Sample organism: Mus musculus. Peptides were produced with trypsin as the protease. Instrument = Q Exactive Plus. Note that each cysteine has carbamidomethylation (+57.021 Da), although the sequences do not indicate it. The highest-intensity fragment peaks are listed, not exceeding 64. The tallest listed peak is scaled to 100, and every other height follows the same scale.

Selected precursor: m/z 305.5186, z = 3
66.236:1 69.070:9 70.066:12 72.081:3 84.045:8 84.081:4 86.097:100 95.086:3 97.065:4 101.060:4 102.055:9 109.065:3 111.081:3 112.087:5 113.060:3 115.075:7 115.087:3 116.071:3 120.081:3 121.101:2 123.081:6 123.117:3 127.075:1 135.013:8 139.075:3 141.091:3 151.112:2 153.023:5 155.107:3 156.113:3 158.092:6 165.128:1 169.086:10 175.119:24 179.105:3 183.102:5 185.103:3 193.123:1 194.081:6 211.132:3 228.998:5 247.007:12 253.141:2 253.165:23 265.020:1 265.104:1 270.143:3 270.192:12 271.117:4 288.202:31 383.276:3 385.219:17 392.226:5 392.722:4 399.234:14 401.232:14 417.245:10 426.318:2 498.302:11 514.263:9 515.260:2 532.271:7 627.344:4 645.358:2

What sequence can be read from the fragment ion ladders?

A precursor at m/z 305.5186 with charge 3+ means a neutral mass of 913.534 Da.

y series, C-terminal residue first, counted from water plus a proton (19.018):
y1 175.119: +156.101 = R
y2 288.202: +113.083 = L/I
y3 417.245: +129.043 = E
y4 532.271: +115.026 = D
y5 645.358: +113.087 = L/I
The last y ion falls 269.18 short of MH+, which corresponds to tentatively L/I + R, order unknown

Beginning at a proton (1.007), read the b ions from the N-terminus:
b2 270.192: +269.185 = tentatively L/I + R, order unknown
b3 383.276: +113.084 = L/I
b4 498.302: +115.026 = D
b5 627.344: +129.042 = E
How far from the last b ion to MH+ minus water? 269.19 = tentatively L/I + R, order unknown

Reading, N- to C-terminus: (269.185 Da)LDELR (unresolved stretches are given as masses). L = Leu or Ile.

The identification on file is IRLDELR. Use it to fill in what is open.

269.185 = IR (calculated 269.185)
Calculated mass 913.535 Da; observed 913.534 Da.

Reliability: 0.99
Annotation: 86.10 immonium L/I | 288.20 y2+ | 175.12 y1+ | 253.17 b2-NH3+ | 385.22 int(RLD) | 399.23 y3-H2O+ | 401.23 y6++ | 270.19 b2+ | 498.30 b4+ | 417.25 y3+ | 102.06 immonium E | 514.26 y4-H2O+ | 84.05 immonium E-H2O | 532.27 y4+ | 158.09 y1-NH3+ | 112.09 immonium R-NH3 | 392.23 y6-H2O++ | 627.34 b5+ | 392.72 y6-NH3++ | 383.28 b3+ | 645.36 y5+